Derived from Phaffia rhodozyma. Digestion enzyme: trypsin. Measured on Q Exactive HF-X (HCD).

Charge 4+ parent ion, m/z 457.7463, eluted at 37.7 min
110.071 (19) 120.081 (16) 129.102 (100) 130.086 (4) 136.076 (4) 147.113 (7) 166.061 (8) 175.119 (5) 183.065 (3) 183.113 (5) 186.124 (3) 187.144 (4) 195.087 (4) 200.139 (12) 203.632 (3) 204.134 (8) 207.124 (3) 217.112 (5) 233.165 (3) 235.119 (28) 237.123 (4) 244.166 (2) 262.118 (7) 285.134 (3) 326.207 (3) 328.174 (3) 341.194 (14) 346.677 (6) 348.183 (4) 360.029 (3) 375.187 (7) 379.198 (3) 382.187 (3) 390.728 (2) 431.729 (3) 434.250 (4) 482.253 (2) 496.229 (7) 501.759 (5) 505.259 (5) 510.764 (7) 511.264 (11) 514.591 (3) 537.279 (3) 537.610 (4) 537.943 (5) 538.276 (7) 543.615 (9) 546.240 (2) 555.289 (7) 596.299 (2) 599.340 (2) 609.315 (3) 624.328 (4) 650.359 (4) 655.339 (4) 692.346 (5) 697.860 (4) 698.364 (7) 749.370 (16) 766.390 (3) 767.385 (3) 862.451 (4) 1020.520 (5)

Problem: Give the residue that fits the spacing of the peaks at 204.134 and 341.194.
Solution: The step is 137.060; histidine (H) has residue mass 137.059 and matches it.

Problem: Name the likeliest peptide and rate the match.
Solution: AKPHFNIGTIGHVDHGK
Reliability: very strong

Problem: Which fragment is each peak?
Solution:
110.07,immonium H
120.08,immonium F
129.10,y1-H2O
130.09,y1-NH3
147.11,y1
183.11,b2-NH3
186.12,y2-H2O
195.09,GH internal
200.14,b2
204.13,y2
207.12,PH-CO internal
235.12,PH internal
262.12,FN internal
285.13,HF internal
341.19,y3
346.68,y6^2
348.18,b6^2
375.19,y7^2
382.19,PHF internal
431.73,y8^2
434.25,b4
482.25,y9^2
496.23,PHFN internal
501.76,y10-H2O^2
510.76,y10^2
511.26,y14^3
537.28,y5-H2O
543.62,y15^3
555.29,y5
609.32,PHFNI internal
624.33,y12^2
692.35,y6
697.86,y13^2
698.36,y13^2 M+1
749.37,y7
766.39,y14^2
862.45,y8
1020.52,y10

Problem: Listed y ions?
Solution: y1, y2, y3, y5, y6, y7, y8, y9, y10, y12, y13, y14 and y15.

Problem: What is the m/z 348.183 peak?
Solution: The signal at m/z 348.183 is annotated b6^2: the first 6 residues (AKPHFN), charge 2+.